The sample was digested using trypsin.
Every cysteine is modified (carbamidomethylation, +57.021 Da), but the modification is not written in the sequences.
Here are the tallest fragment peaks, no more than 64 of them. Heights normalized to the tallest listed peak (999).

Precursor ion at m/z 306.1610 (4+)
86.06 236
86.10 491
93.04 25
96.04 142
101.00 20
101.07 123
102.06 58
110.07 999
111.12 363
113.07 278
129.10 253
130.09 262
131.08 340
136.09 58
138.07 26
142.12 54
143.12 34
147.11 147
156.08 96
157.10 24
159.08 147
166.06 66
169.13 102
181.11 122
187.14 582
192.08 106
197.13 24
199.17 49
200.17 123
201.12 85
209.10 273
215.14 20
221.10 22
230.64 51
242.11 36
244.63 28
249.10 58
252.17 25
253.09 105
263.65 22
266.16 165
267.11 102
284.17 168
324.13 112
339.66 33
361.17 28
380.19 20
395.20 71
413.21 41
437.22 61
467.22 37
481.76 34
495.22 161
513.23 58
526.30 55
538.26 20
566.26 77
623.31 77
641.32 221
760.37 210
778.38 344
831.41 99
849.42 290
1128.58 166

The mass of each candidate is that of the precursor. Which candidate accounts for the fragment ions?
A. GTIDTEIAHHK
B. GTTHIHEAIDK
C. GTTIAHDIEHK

Answer: C

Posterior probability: 99%
What each peak is:
| m/z | ion |
|---|---|
| 147.11 | y1 +K |
| 284.17 | y2 +H |
| 413.21 | y3 +E |
| 526.30 | y4 +I |
| 263.65 | y4(2+) |
| 641.32 | y5 +D |
| 778.38 | y6 +H |
| 849.42 | y7 +A |
| 481.76 | y8(2+) +I |
| 159.08 | b2 +GT |
| 538.26 | b10(2+) |
| 129.10 | y1-H2O |
| 130.09 | y1-NH3 |
| 266.16 | y2-H2O |
| 395.20 | y3-H2O |
| 623.31 | y5-H2O |
| 760.37 | y6-H2O |
| 831.41 | y7-H2O |
| 242.11 | b3-H2O |
| 339.66 | b7-H2O(2+) |
| 131.08 | a2 |
| 181.11 | internal-AH-CO |
| 187.14 | internal-TI-CO |
| 197.13 | internal-TI-H2O |
| 209.10 | internal-AH |
| 215.14 | internal-TI |
| 249.10 | internal-EH-H2O |
| 253.09 | internal-HD |
| 267.11 | internal-EH |
| 324.13 | internal-AHD |
| 380.19 | internal-IEH |
| 437.22 | internal-IAHD |
| 495.22 | internal-HDIE |
| 86.10 | immonium L/I |
| 102.06 | immonium E |
| 110.07 | immonium H |